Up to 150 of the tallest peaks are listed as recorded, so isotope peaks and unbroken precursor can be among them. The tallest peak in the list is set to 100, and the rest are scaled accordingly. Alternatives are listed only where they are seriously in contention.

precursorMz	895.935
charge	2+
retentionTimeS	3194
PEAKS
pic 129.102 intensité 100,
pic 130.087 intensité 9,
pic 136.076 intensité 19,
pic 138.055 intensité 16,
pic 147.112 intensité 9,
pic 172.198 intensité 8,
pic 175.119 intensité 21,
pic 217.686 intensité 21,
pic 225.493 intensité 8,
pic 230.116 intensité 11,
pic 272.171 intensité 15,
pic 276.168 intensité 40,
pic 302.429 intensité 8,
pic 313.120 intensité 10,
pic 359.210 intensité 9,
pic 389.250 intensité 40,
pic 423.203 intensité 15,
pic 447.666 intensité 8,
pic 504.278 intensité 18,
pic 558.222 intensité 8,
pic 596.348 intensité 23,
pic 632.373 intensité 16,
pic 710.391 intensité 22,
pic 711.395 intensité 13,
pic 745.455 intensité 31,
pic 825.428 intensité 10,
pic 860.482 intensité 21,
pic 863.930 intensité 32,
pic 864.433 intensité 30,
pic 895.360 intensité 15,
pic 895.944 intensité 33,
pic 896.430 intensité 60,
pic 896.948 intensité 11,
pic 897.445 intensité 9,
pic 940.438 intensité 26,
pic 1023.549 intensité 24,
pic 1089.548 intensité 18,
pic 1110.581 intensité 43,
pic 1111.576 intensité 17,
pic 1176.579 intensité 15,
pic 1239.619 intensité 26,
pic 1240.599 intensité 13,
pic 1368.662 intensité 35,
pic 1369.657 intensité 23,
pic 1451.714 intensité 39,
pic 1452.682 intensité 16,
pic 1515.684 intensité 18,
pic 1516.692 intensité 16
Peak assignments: imm(Y) at 136.08, y1 at 175.12, b2 at 276.17, b3-CH4SO at 359.21, y3 at 389.25, b3 at 423.20, y4 at 504.28, y5 at 632.37, y6 at 745.46, y7 at 860.48, parent-CH4SO^2+ at 863.93, parent-CH4SO^2+ isotope at 864.43, y8 at 1023.55, y9 at 1110.58, y9 isotope at 1111.58, y10 at 1239.62, y11 at 1368.66, y11 isotope at 1369.66, y12 at 1515.68, y12 isotope at 1516.69
Plausible peptides:
#1 FKM[Oxidation]EESYDLKDTLR | 99%
Modifications: oxidation on M3
Theoretical neutral mass: 1789.8557 Da
Bond coverage: 11 of 13
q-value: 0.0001
Source protein: Serpin B4 (SERPINB4, P48594)
Position in protein: 287-300
Protein's organism: Homo sapiens
Observed mass: 1789.855 Da
Residues the ladder does not order: F1-K2, T12-L13

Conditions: Biological source: Homo sapiens. Conditions of this sample: material: wound fluid; clinical group: fingertip amputation wound; treatment: silicone finger cap. The peptides result from digestion with trypsin. Spectra from Q Exactive HF.